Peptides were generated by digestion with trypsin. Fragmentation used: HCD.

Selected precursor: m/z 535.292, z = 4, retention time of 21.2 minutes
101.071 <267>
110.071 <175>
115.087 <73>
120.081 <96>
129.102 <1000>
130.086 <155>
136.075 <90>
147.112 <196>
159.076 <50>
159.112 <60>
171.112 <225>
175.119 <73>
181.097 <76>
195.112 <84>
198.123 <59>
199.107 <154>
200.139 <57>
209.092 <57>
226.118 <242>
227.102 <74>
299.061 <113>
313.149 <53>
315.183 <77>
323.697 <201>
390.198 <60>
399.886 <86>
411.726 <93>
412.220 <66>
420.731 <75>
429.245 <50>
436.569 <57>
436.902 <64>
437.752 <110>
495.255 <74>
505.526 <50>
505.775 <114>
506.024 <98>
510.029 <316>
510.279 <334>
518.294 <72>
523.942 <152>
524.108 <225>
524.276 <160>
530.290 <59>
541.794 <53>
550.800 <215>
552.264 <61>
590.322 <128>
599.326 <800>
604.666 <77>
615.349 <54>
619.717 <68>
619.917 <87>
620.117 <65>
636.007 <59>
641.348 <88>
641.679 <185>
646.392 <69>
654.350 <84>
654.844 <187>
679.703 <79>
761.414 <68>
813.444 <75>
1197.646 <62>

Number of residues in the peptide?
The peptide has 19 residues.

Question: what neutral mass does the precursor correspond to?
Neutral mass = 4 × (m/z − 1.00728) = 2137.139 Da.

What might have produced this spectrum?
TPQSVTAKQPPEIDKKNEK (prob. 99%)

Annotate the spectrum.
* 101.071 = imm Q
* 129.102 = y1-H2O
* 130.086 = y1-NH3
* 147.112 = y1
* 171.112 = a2
* 181.097 = b2-H2O
* 199.107 = b2
* 313.149 = internal PQS
* 315.183 = y5-NH3^2
* 323.697 = y5^2
* 390.198 = y3
* 399.886 = y10^3
* 412.220 = internal PQSV
* 429.245 = internal TAKQ
* 437.752 = y7^2
* 495.255 = b5-H2O
* 510.029 = y18^4
* 510.279 = y18^4 isotope
* 518.294 = y4
* 541.794 = y9-H2O^2
* 550.800 = y9^2
* 552.264 = internal PPEID
* 590.322 = y10-H2O^2
* 599.326 = y10^2
* 604.666 = y16^3
* 646.392 = y5
* 654.350 = y11-H2O^2
* 654.844 = y11-NH3^2
* 679.703 = y18^3
* 761.414 = y6
* 813.444 = b8
* 1197.646 = y10